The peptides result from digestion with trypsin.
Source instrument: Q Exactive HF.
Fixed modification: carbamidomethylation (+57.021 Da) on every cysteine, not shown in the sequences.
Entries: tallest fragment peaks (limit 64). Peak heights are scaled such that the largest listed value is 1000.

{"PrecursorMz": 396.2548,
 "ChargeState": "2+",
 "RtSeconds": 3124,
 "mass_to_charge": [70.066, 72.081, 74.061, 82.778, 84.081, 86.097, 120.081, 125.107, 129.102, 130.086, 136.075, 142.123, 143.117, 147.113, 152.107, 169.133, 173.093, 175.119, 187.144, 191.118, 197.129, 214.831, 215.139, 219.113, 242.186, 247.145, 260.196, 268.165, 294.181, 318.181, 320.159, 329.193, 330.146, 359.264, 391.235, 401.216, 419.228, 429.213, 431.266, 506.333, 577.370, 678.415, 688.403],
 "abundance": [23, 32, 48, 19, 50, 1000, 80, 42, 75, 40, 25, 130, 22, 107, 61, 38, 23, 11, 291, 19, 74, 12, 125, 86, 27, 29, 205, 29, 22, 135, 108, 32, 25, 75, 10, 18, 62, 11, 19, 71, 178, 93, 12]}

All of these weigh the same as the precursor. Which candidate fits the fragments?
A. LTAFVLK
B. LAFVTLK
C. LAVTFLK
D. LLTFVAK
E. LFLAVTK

Chosen: A (LTAFVLK).

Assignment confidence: 99%
Identified fragments: 147.113 y1 +K | 260.196 y2 +L | 359.264 y3 +V | 506.333 y4 +F | 577.370 y5 +A | 678.415 y6 +T | 215.139 b2 +LT | 129.102 y1-H2O | 130.086 y1-NH3 | 242.186 y2-H2O | 197.129 b2-H2O | 268.165 b3-H2O | 187.144 a2 | 173.093 internal TA | 191.118 internal AF-CO | 219.113 internal AF | 247.145 internal FV | 318.181 internal AFV | 320.159 internal TAF | 419.228 internal TAFV | 431.266 internal AFVL | 72.081 imm V | 74.061 imm T | 84.081 imm K-NH3 | 86.097 imm L/I | 120.081 imm F